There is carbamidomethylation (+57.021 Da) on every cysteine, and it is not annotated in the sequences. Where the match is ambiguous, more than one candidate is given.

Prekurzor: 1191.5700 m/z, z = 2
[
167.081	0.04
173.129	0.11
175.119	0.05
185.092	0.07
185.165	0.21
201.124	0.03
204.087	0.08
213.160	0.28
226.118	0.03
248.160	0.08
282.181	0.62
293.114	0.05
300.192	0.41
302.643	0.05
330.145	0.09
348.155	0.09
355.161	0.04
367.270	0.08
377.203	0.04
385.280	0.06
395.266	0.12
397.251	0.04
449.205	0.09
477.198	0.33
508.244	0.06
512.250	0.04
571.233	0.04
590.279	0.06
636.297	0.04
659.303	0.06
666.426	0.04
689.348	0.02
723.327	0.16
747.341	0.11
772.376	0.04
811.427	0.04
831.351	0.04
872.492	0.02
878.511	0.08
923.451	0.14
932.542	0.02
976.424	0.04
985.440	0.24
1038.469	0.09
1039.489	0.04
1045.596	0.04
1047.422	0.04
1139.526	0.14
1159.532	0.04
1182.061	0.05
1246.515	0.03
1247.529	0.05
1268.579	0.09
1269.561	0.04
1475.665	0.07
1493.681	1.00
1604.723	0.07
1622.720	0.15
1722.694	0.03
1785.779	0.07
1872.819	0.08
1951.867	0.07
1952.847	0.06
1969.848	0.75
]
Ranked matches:
1. LVSIPSYEPQETDSLSQMETK (99%)
Modified residues: none; Chemical formula: C102H164N24O39S; Calculated monoisotopic mass: 2381.1308 Da; Precursor error: -2.3 ppm; Explained intensity: 73%; From protein: Periplakin (PPL, O60437); Residues: 746-766; Taxon: Homo sapiens; Neutral mass: 2381.125 Da; Residues the ladder does not order: L1-V2, P9-Q10, S14-L15, T20-K21
What each peak is:
internal-PS-H2O	167.081
internal-SI-CO	173.129
internal-PS	185.092
a2	185.165
internal-SI	201.124
b2	213.160
internal-PQ	226.118
y2	248.160
b3-H2O	282.181
internal-YE	293.114
b3	300.192
internal-PSY-H2O	330.145
internal-PSY	348.155
internal-EPQ	355.161
y3	377.203
b4-H2O	395.266
internal-PSYE	477.198
y4	508.244
internal-PQETD	571.233
y5	636.297
y6	723.327
y13(2+)	747.341
y8	923.451
y17-H2O(2+)	976.424
y17(2+)	985.440
y9	1038.469
y10	1139.526
y11	1268.579
y13-H2O	1475.665
y13	1493.681
y14-H2O	1604.723
y14	1622.720
y15	1785.779
y16	1872.819
y17-H2O	1951.867
y17-NH3	1952.847

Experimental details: Species sampled: Homo sapiens. Recorded for this sample: strain: OVISE; material: cultured cells; genotype: ARID1A mutant with tet-inducible wild-type ARID1A; treatment: vehicle (DMSO); time: 96 h; medium: RPMI 1640 with 10% fetal calf serum. Note that fragmentation was by HCD.